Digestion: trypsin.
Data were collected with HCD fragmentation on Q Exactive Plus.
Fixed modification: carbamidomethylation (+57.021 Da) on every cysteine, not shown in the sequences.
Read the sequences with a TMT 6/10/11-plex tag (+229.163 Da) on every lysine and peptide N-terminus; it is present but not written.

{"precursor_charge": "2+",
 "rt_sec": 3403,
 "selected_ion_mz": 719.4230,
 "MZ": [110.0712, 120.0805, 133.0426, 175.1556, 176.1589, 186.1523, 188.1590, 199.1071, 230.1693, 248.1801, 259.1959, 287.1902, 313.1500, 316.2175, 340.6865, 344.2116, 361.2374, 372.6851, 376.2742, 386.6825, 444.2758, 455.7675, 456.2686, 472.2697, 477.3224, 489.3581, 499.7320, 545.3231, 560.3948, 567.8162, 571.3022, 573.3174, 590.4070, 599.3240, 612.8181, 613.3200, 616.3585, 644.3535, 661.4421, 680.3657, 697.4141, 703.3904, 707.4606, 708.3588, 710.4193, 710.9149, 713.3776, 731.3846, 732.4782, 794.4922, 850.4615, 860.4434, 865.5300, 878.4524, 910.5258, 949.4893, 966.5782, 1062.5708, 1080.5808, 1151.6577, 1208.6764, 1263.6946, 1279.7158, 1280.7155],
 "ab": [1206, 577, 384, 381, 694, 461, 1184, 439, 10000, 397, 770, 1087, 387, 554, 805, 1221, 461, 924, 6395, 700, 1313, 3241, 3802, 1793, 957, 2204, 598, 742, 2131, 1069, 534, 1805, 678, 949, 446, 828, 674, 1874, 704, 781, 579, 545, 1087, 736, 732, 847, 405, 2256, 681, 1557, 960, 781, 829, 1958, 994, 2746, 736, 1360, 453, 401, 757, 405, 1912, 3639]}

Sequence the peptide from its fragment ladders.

The precursor at m/z 719.4230 with charge 2+ has a neutral mass of 1436.831 Da.

y ladder as read from the C-terminus, with water plus a proton (19.018) as the base:
y1 376.2742: +357.2564 = K(+229.16)
y2 489.3581: +113.0839 = L/I
y3 560.3948: +71.0367 = A
y4 707.4606: +147.0658 = F
y5 794.4922: +87.0316 = S
y6 865.5300: +71.0378 = A
y7 966.5782: +101.0482 = T
y9 1151.6577: +185.0795 = a gap that could be A + N, or G + Q
Interval from the last y ion to the full peptide (MH+): 286.18 = G with the terminal +229.16

b ladder as read from the N-terminus, with a proton (1.007) as the base:
b1 287.1902: +286.1829 = G with the terminal +229.16
b2 344.2116: +57.0214 = G
b3 472.2697: +128.0581 = Q
b4 573.3174: +101.0477 = T
b5 644.3535: +71.0361 = A
b6 731.3846: +87.0311 = S
b7 878.4524: +147.0678 = F
b8 949.4893: +71.0369 = A
b9 1062.5708: +113.0815 = L/I
MH+ less water exceeds the last b ion by 357.26, corresponding to K(+229.16)

The peptide in the match is GGQTASFALK, at 1436.839 Da by calculation. The ladders do not distinguish L from I.

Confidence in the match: 0.99
Ions assigned: 230.1693 = tag ion, 376.2742 = y1, 949.4893 = b8, 731.3846 = b6, 489.3581 = y2, 560.3948 = y3, 878.4524 = b7, 644.3535 = b5, 573.3174 = b4, 472.2697 = b3, 794.4922 = y5, 1062.5708 = b9, 444.2758 = a3, 344.2116 = b2, 287.1902 = b1, 707.4606 = y4, 567.8162 = y9-NH3++, 850.4615 = a7, 710.9149 = precursor-NH3++, 865.5300 = y6, 860.4434 = b7-H2O, 259.1959 = a1, 545.3231 = a4, 966.5782 = y7, 710.4193 = precursor-H2O++, 616.3585 = a5, 120.0805 = imm. F, 316.2175 = a2, 703.3904 = a6, 713.3776 = b6-H2O, 1151.6577 = y9